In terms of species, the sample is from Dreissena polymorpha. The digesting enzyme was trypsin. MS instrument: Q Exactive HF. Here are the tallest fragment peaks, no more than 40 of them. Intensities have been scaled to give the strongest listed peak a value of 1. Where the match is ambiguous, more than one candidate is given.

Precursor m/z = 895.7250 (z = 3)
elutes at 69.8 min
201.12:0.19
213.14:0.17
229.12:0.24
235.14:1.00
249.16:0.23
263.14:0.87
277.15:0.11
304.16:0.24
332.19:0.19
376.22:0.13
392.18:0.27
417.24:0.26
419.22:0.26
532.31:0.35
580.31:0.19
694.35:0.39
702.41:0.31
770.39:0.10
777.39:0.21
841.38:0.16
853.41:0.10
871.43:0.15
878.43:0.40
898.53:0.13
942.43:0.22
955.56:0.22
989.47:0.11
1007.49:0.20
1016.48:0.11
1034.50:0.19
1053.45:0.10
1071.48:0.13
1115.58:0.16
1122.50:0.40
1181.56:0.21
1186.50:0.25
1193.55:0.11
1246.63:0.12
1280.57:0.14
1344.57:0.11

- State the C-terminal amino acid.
  Residue: arginine (R).

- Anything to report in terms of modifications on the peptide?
  Reportable modification: yes; carbamidomethylation on C11 and oxidation on M17.

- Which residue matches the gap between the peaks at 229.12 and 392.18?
  Measured gap 163.06 versus residue mass 163.06: a match to tyrosine (Y).

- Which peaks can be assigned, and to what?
  304.16 y2, 417.24 y3, 580.31 y4, 694.35 y5, 841.38 y6, 942.43 y7, 1071.48 y8, 1186.50 y9, 1344.57 y11, 229.12 b2, 392.18 b3, 770.39 b7, 871.43 b8, 1034.50 b9, 1181.56 b10, 777.39 y6-64, 878.43 y7-64, 1053.45 y8-18, 1122.50 y9-64, 1193.55 y10-64, 1280.57 y11-64, 853.41 b8-18, 1016.48 b9-18, 201.12 a2

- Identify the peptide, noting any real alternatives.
  1) IDYVAAHTYFC[Carbamidomethyl]SADETM[Oxidation]NYLER (prob. 99%)